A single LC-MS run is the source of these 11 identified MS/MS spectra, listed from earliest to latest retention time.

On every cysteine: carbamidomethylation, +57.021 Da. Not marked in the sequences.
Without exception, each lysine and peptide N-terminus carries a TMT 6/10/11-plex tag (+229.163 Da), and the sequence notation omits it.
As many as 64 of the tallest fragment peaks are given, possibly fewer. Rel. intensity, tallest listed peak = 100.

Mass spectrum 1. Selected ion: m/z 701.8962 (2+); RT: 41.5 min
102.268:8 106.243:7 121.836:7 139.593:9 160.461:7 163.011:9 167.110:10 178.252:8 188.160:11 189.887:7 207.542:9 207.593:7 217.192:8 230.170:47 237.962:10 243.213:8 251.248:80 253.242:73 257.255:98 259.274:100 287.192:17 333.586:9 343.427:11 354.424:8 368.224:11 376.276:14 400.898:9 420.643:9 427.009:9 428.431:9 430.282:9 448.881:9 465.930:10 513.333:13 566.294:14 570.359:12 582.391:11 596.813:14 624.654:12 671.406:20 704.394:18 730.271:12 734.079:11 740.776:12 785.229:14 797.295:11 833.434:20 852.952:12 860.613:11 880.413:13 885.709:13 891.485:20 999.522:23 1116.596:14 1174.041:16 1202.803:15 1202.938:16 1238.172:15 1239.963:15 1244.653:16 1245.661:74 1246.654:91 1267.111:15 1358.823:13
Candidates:
1) GPQGYTGHK: highly likely
Modified residues: only the fixed ones; Elemental formula: C57[13C]8H101N15[15N]2O17; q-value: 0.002
Fragment assignments: 230.170 = whole tag, 287.192 = b1+, 376.276 = y1+, 513.333 = y2+, 570.359 = y3+, 671.406 = y4+, 833.434 = b6+, 891.485 = y6+, 1116.596 = y8+

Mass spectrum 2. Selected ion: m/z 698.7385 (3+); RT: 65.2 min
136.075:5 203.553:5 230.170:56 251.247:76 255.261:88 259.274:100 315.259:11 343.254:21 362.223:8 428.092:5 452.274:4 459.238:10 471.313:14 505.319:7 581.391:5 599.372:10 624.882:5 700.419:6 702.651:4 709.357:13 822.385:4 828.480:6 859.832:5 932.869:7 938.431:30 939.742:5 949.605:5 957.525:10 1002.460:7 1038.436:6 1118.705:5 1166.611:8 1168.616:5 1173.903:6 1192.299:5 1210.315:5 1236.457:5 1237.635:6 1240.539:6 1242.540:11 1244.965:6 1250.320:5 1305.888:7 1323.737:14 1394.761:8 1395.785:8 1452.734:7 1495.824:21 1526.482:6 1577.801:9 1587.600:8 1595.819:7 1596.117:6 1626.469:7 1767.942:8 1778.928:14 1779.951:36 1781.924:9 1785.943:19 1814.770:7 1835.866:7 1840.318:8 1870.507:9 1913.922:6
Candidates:
1) LQQTAGETSSKKE: highly likely
Modified residues: only the fixed ones; Elemental formula: C81[13C]12H159N20[15N]3O30; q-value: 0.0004
Fragment assignments: 230.170 = whole tag, 315.259 = a1+, 343.254 = b1+, 471.313 = b2+, 505.319 = y2+, 599.372 = b3+, 700.419 = b4+, 828.480 = b6+, 949.605 = y4+, 957.525 = b7+, 1323.737 = y8+, 1495.824 = y10+

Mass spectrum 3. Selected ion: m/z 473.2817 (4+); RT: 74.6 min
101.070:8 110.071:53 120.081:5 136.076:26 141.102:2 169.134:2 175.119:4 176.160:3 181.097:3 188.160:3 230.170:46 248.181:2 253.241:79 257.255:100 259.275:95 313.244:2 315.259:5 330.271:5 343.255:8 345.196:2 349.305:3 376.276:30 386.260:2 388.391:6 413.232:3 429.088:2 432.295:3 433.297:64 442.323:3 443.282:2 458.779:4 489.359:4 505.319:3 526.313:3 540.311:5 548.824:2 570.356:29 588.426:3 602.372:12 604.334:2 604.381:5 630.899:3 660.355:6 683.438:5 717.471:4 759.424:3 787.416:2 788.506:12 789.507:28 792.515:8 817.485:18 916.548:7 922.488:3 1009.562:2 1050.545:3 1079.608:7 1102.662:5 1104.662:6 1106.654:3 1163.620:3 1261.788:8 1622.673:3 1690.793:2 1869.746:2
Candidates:
1) KDDVYQLHGK: almost certain
Modified residues: only the fixed ones; Elemental formula: C77[13C]12H143N18[15N]3O23; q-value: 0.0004
Fragment assignments: 101.070 = imm. Q, 110.071 = imm. H, 136.076 = imm. Y, 230.170 = whole tag, 376.276 = y1+, 433.297 = y2+, 458.779 = b4++, 540.311 = b5++, 570.356 = y3+, 604.334 = b6++, 683.438 = y4+, 817.485 = b3+, 916.548 = b4+, 1079.608 = b5+

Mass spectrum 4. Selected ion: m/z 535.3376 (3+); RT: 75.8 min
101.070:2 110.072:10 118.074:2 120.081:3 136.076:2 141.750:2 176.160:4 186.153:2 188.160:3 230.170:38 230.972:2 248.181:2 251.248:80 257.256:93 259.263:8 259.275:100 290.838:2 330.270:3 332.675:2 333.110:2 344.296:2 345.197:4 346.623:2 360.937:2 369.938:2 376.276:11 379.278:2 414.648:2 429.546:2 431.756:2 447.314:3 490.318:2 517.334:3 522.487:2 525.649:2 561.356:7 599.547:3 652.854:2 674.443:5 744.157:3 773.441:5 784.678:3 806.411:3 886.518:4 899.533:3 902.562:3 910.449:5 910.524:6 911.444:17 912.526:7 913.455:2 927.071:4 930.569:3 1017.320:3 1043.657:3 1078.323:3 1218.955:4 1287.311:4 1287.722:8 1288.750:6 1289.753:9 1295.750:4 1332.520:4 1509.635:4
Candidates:
1) DKVEIANK: highly likely
Modified residues: only the fixed ones; Elemental formula: C63[13C]12H129N14[15N]3O20; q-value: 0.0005
Fragment assignments: 230.170 = whole tag, 345.197 = b1+, 376.276 = y1+, 490.318 = y2+, 561.356 = y3+, 674.443 = y4+, 902.562 = y6+, 930.569 = b4+, 1043.657 = b5+

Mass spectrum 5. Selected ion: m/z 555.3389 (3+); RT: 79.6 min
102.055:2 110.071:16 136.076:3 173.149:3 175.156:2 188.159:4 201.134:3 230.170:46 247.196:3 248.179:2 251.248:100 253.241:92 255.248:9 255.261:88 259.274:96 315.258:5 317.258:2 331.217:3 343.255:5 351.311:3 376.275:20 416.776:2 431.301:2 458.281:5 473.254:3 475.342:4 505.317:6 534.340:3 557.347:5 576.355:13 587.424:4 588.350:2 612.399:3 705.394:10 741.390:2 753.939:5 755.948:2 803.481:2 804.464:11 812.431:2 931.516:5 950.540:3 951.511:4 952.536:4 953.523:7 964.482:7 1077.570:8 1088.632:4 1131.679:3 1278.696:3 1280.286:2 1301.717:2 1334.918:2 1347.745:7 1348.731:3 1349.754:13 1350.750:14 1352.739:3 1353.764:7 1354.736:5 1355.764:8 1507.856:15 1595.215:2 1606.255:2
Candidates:
1) KLCVEAEK: highly likely
Modified residues: only the fixed ones; Elemental formula: C65[13C]12H133N14[15N]3O20S; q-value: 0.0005
Fragment assignments: 102.055 = imm. E, 230.170 = whole tag, 376.275 = y1+, 505.317 = y2+, 576.355 = y3+, 587.424 = b1+, 705.394 = y4+, 804.464 = y5+, 964.482 = y6+, 1077.570 = y7+, 1088.632 = b5+

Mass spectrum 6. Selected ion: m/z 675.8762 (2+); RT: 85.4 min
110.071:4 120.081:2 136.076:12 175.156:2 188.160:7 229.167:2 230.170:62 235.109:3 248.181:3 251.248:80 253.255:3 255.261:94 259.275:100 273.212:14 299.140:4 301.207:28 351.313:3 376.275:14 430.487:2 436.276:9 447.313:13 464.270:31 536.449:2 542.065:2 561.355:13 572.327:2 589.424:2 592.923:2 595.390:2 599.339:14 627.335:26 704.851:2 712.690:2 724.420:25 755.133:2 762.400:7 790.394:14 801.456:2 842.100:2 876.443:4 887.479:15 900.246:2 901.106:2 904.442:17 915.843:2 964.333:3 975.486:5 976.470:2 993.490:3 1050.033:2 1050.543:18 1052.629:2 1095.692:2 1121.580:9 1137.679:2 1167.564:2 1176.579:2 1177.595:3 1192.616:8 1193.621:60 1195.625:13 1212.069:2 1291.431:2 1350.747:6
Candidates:
1) AYYYNAK: almost certain
Modified residues: only the fixed ones; Elemental formula: C59[13C]8H97N11[15N]2O16; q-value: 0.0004
Fragment assignments: 136.076 = imm. Y, 230.170 = whole tag, 273.212 = a1+, 301.207 = b1+, 376.275 = y1+, 436.276 = a2+, 447.313 = y2+, 464.270 = b2+, 561.355 = y3+, 599.339 = a3+, 627.335 = b3+, 724.420 = y4+, 762.400 = a4+, 790.394 = b4+, 876.443 = a5+, 887.479 = y5+, 904.442 = b5+, 975.486 = b6+, 1050.543 = y6+, 1350.747 = parent+

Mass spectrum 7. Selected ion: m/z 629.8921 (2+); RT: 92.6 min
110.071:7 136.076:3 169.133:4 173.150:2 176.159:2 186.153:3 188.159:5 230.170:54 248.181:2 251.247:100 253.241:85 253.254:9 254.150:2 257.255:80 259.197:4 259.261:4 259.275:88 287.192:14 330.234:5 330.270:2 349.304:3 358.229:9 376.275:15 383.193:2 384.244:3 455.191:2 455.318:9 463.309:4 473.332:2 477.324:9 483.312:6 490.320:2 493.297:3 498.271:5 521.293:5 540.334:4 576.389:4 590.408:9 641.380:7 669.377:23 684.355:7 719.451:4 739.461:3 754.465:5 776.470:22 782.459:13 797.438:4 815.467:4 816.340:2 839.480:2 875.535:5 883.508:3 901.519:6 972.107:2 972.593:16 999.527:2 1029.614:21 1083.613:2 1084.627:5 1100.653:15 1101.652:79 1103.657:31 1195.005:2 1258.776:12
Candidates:
1) GPVGELTK: almost certain
Modified residues: only the fixed ones; Elemental formula: C51[13C]8H101N11[15N]2O16; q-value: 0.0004
Fragment assignments: 230.170 = whole tag, 259.197 = a1+, 287.192 = b1+, 376.275 = y1+, 384.244 = b2+, 455.318 = a3+, 477.324 = y2+, 483.312 = b3+, 540.334 = b4+, 590.408 = y3+, 641.380 = a5+, 669.377 = b5+, 719.451 = y4+, 754.465 = a6+, 776.470 = y5+, 782.459 = b6+, 875.535 = y6+, 883.508 = b7+, 972.593 = y7+, 1258.776 = parent+

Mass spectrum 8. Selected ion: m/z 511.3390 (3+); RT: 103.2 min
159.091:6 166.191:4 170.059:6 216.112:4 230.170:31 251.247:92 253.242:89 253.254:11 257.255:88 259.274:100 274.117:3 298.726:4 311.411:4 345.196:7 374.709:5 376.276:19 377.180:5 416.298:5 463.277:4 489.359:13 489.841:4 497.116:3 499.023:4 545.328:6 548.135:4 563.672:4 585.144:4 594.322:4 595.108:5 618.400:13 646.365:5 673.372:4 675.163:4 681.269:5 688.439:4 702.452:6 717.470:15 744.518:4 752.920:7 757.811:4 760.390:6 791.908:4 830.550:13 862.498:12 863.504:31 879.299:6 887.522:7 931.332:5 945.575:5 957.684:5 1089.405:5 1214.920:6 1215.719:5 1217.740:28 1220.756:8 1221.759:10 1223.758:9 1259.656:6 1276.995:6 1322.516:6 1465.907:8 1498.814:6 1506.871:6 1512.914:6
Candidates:
1) KDIVELK: highly likely
Modified residues: only the fixed ones; Elemental formula: C62[13C]12H129N12[15N]3O18; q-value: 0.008
Fragment assignments: 230.170 = whole tag, 376.276 = y1+, 489.359 = y2+, 618.400 = y3+, 702.452 = b2+, 717.470 = y4+, 830.550 = y5+, 945.575 = y6+

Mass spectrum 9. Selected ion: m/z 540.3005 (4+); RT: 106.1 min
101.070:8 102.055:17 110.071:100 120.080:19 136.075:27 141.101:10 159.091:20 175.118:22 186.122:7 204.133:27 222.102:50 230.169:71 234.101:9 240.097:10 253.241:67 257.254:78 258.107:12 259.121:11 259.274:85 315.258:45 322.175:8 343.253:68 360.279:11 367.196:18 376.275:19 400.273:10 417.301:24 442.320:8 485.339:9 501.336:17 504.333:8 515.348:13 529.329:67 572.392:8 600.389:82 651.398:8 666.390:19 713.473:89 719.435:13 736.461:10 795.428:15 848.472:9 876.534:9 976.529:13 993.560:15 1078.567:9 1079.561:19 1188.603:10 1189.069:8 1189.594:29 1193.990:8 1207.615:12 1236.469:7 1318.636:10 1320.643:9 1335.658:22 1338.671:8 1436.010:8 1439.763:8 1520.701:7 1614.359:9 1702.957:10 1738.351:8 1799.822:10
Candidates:
1) IWHEQELQEGFKR: almost certain
Modified residues: only the fixed ones; Elemental formula: C93[13C]8H154N24[15N]2O26; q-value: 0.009
Fragment assignments: 101.070 = imm. Q, 102.055 = imm. E, 110.071 = imm. H, 120.080 = imm. F, 159.091 = imm. W, 175.118 = y1+, 230.169 = whole tag, 315.258 = a1+, 343.253 = b1+, 501.336 = a2+, 515.348 = y2-NH3+, 529.329 = b2+, 666.390 = b3+, 719.435 = y4-NH3+, 736.461 = y4+, 795.428 = b4+, 848.472 = y5-NH3+, 976.529 = y6-NH3+, 993.560 = y6+

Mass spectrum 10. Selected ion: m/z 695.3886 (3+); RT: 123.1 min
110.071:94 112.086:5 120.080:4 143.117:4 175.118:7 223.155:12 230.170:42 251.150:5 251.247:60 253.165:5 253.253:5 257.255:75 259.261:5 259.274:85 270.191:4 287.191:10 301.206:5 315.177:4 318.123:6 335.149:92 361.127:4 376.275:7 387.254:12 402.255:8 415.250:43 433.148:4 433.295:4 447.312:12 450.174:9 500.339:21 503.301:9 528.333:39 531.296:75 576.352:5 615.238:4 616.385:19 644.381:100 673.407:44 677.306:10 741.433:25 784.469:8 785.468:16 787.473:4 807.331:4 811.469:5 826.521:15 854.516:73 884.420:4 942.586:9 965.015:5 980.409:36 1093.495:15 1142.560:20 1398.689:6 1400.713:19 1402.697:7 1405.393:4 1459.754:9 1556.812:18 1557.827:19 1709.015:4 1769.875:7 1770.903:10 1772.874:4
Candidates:
1) GQIPWSEDLRPEAK: almost certain
Modified residues: only the fixed ones; Elemental formula: C88[13C]8H152N22[15N]2O27; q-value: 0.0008
Fragment assignments: 112.086 = imm. R-NH3, 230.170 = whole tag, 287.191 = b1+, 376.275 = y1+, 387.254 = a2+, 415.250 = b2+, 447.312 = y2+, 500.339 = a3+, 528.333 = b3+, 576.352 = y3+, 673.407 = y4+, 811.469 = b5+, 942.586 = y6+, 1142.560 = b8+, 1459.754 = y10+, 1556.812 = y11+, 1557.827 = y11+ M+1

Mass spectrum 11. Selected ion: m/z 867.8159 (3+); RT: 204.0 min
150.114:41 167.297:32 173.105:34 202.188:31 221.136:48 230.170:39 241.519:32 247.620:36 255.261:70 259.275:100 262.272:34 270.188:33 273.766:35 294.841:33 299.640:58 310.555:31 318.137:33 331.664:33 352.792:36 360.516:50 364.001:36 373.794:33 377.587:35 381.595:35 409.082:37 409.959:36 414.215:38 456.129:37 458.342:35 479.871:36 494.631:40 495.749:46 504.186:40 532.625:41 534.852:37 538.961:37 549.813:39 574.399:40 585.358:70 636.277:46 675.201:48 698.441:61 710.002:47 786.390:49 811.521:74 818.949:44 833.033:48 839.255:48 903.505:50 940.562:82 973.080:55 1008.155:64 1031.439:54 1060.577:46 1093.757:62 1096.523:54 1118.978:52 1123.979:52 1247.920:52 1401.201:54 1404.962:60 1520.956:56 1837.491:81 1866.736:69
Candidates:
1) NQLIIEIDSLQAMNDGLQK: highly likely
Modified residues: only the fixed ones; Elemental formula: C107[13C]8H195N27[15N]2O36S; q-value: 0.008
Fragment assignments: 230.170 = whole tag, 585.358 = b3+, 698.441 = b4+, 811.521 = b5+, 903.505 = y6+, 940.562 = b6+

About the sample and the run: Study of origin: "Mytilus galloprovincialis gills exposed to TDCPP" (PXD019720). The material is from Mytilus galloprovincialis. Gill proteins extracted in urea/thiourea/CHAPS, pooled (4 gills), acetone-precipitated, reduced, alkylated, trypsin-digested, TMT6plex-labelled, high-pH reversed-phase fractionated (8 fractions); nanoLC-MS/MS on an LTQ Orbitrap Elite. The peptides result from digestion with trypsin. MS instrument: LTQ Orbitrap Elite.